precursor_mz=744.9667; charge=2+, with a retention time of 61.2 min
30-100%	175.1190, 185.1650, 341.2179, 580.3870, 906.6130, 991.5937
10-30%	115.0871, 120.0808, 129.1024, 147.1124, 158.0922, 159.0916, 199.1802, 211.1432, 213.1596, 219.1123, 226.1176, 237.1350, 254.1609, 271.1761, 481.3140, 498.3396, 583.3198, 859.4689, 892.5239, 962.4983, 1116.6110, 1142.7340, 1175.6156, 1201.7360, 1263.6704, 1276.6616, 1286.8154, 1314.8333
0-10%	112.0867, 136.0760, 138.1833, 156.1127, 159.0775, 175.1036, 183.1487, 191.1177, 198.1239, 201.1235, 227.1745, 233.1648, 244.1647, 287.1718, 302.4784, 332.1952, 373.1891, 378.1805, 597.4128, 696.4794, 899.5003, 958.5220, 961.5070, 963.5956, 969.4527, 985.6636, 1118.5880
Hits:
1. ISEPRPIVVPILR (prob. 0.99)
Mods: none; Mass error: +0.0 ppm; Bond coverage: 8 of 12; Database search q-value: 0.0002; Neutral mass: 1487.919 Da
Labelled peaks: {"y(1)": 175.1190, "y(4)": 498.3396, "y(5)": 597.4128, "y(6)": 696.4794, "y(8)": 906.6130, "y(10) 2+": 580.3870, "b(2)": 201.1235, "b(5)": 583.3198, "b(8)": 892.5239, "b(9)": 991.5937, "b(11)": 1201.7360, "y(1)-NH3": 158.0922, "y(2)-NH3": 271.1761, "y(4)-NH3": 481.3140, "y(10)-NH3": 1142.7340, "a(9)": 963.5956, "internal PI-CO": 183.1487, "internal IV-CO": 185.1650, "internal IL-CO": 199.1802, "internal PI": 211.1432, "internal IV": 213.1596, "internal IL": 227.1745, "internal PR": 254.1609, "Imm-R-NH3": 112.0867}

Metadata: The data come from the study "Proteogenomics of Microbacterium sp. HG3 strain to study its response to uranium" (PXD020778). The sample was sourced from Microbacterium sp. Conditions of this sample: strain: HG3. The enzyme used for digestion was trypsin. Instrument = Q Exactive HF.